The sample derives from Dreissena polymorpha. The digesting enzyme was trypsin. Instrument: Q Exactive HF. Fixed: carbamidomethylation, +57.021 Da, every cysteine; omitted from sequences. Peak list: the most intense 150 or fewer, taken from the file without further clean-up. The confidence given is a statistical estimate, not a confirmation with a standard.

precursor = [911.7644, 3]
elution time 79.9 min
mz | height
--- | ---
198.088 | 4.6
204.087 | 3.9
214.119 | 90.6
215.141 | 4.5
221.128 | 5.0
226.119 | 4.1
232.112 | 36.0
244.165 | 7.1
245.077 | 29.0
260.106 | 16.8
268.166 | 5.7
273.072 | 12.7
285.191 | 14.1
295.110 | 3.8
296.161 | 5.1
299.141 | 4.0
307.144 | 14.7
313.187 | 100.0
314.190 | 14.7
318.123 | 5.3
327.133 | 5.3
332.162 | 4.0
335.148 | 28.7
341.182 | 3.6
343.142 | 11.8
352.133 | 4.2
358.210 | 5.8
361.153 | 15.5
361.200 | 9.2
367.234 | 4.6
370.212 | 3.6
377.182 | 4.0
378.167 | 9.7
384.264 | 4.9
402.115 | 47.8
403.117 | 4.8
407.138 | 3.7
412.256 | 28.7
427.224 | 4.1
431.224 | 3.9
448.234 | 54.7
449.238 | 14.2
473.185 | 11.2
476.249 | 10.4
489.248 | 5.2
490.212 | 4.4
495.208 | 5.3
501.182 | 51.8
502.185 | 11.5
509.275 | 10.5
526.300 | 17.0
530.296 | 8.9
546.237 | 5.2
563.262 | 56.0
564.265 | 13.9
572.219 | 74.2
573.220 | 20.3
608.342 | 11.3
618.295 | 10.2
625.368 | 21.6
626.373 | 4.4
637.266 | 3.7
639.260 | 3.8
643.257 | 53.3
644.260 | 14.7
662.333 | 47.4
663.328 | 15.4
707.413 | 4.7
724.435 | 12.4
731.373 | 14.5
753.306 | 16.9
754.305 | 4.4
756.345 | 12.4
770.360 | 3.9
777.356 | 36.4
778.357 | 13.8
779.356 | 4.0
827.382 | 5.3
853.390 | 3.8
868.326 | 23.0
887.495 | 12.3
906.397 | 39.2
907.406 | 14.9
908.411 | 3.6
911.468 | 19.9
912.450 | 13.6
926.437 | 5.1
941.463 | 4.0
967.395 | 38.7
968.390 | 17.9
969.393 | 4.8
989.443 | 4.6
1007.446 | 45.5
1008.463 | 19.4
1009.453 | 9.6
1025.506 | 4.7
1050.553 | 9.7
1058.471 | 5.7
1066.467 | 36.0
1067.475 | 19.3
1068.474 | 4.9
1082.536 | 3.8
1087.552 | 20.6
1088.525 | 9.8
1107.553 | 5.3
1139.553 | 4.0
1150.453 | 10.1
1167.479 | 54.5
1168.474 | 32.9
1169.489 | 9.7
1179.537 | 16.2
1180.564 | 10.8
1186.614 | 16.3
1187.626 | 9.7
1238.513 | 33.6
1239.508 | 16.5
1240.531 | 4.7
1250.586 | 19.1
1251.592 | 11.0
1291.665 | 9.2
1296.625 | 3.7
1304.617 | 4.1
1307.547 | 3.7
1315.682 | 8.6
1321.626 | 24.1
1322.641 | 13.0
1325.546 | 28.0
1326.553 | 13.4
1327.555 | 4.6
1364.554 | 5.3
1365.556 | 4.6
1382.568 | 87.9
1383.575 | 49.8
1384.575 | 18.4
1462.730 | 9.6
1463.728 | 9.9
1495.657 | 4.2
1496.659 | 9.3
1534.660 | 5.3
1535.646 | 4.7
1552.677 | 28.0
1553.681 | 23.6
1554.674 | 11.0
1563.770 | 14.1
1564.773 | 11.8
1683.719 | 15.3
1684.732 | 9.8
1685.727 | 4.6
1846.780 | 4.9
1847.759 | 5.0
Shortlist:
1. NVVVGGVVYYMGIGSACTEDVDICR 99%
Modifications: only the fixed ones
Calculated mass: 2732.2608 Da
Mass error: +3.9 ppm
Source protein: Apple domain-containing protein (DPMN_062230, A0A9D4C9F4)
Observed mass: 2732.271 Da
Stretches of unproven order: N1-V2, C24-R25
Peak assignments: 335.148 y2 +CR; 448.234 y3 +I; 563.262 y4 +D; 662.333 y5 +V; 777.356 y6 +D; 906.397 y7 +E; 1007.446 y8 +T; 1167.479 y9 +C; 1238.513 y10 +A; 1325.546 y11 +S; 1382.568 y12 +G; 1495.657 y13 +I; 1552.677 y14 +G; 1683.719 y15 +M; 1846.780 y16 +Y; 214.119 b2 +NV; 313.187 b3 +V; 412.256 b4 +V; 526.300 b6 +GG; 625.368 b7 +V; 724.435 b8 +V; 887.495 b9 +Y; 1050.553 b10 +Y; 318.123 y2-NH3; 546.237 y4-NH3; 989.443 y8-H2O; 1150.453 y9-NH3; 1307.547 y11-H2O; 1364.554 y12-H2O; 1534.660 y14-H2O; 296.161 b3-NH3; 509.275 b6-NH3; 608.342 b7-NH3; 707.413 b8-NH3; 285.191 a3; 384.264 a4; 245.077 int(ED); 295.110 int(YM); 299.141 int(YY-CO); 327.133 int(YY); 352.133 int(YMG); 314.190 b3 iso1; 449.238 y3 iso1; 564.265 y4 iso1; 626.373 b7 iso1; 778.357 y6 iso1; 779.356 y6 iso2; 907.406 y7 iso1; 908.411 y7 iso2; 1168.474 y9 iso1; 1239.508 y10 iso1; 1326.553 y11 iso1; 1327.555 y11 iso2; 1365.556 y12-H2O iso1; 1383.575 y12 iso1; 1384.575 y12 iso2; 1553.681 y14 iso1; 1554.674 y14 iso2; 1684.732 y15 iso1; 1685.727 y15 iso2